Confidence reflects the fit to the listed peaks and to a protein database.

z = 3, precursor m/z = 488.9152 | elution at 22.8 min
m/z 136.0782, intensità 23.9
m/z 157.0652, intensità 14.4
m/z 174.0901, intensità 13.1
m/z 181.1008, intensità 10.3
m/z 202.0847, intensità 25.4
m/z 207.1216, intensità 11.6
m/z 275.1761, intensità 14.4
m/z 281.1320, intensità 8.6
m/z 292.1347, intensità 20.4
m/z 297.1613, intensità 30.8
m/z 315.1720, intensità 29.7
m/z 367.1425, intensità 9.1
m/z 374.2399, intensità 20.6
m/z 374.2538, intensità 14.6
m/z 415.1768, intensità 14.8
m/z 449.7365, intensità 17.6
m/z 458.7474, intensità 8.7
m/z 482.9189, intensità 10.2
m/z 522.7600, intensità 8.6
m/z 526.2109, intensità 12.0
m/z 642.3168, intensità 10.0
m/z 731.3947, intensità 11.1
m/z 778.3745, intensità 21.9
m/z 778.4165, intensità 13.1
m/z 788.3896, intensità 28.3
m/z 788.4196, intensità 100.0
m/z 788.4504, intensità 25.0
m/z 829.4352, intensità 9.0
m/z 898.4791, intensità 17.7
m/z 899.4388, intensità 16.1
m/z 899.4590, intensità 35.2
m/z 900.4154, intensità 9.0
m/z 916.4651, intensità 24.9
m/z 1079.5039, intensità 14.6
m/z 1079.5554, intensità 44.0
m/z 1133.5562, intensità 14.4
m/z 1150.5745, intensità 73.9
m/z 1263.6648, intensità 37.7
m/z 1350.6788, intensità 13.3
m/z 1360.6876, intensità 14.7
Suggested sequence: NSIAYQGGYHVGAK
Conf.: 0.99
Modified residues: none
Elemental formula: C65H97N19O20
Monoisotopic mass: 1463.7157 Da
Precursor error: +5.5 ppm
Bond coverage: 9 of 13
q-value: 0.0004
Ion assignments: {"275.1761": "y3", "374.2399": "y4", "731.3947": "y7", "788.4196": "y8", "916.4651": "y9", "458.7474": "y9++", "1079.5039": "y10", "1150.5745": "y11", "1263.6648": "y12", "1350.6788": "y13", "202.0847": "b2", "315.1720": "b3", "899.4388": "y9-NH3", "1133.5562": "y11-NH3", "297.1613": "b3-H2O", "174.0901": "a2", "482.9189": "p-H2O+++", "292.1347": "internal YQ", "415.1768": "internal GGYH", "136.0782": "imm. Y"}

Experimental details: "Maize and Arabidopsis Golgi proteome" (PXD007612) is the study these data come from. The study's record names Arabidopsis thaliana and Zea mays. The peptides come from proteins digested with trypsin. Instrument for these spectra: TripleTOF 5600.